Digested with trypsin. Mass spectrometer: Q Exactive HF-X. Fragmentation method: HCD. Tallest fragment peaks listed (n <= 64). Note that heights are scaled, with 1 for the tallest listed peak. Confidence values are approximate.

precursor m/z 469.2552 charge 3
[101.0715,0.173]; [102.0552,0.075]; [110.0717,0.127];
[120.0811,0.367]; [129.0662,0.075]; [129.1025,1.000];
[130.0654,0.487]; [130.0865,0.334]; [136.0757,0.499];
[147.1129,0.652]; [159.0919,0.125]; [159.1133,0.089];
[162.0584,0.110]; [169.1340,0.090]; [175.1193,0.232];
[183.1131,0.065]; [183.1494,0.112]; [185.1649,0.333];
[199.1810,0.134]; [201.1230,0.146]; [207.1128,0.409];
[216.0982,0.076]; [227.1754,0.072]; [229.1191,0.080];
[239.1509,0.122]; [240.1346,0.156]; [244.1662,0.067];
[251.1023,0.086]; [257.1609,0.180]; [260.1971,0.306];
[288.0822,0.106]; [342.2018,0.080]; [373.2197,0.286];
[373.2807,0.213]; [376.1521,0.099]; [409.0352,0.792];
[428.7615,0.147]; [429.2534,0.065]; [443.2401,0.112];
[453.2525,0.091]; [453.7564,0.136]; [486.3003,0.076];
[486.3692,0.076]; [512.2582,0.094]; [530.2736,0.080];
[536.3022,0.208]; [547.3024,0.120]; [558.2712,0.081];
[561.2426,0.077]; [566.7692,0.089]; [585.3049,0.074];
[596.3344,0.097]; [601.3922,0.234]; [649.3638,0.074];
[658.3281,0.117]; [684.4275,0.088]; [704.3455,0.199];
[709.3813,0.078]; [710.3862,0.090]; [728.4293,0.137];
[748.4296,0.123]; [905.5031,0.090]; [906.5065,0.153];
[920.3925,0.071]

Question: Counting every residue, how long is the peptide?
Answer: It contains 11 residues.

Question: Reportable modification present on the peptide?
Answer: Yes. To be listed: oxidation on M6.

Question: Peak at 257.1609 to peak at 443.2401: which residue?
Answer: Measured gap 186.0792 versus residue mass 186.0793: a match to tryptophan (W).

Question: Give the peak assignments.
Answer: 147.1129 -> y1, 260.1971 -> y2, 373.2807 -> y3, 486.3692 -> y4, 601.3922 -> y5, 748.4296 -> y6, 257.1609 -> b2, 443.2401 -> b3, 530.2736 -> b4, 658.3281 -> b5, 920.3925 -> b7, 129.1025 -> y1-H2O, 130.0865 -> y1-NH3, 684.4275 -> y6-CH4SO, 239.1509 -> b2-H2O, 240.1346 -> b2-NH3, 120.0811 -> b2-H2O^2, 512.2582 -> b4-H2O, 342.2018 -> DII internal, 376.1521 -> M(ox)DI internal, 101.0715 -> imm Q, 159.0919 -> imm W

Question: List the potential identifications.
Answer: KQWSQM(ox)DIIIK
Chance of being right: 99%

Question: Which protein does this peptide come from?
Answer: ATP synthase subunit b, chloroplastic (atpF, D1J795), residues 74 to 84.

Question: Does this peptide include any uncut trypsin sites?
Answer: It contains 1, located after K1.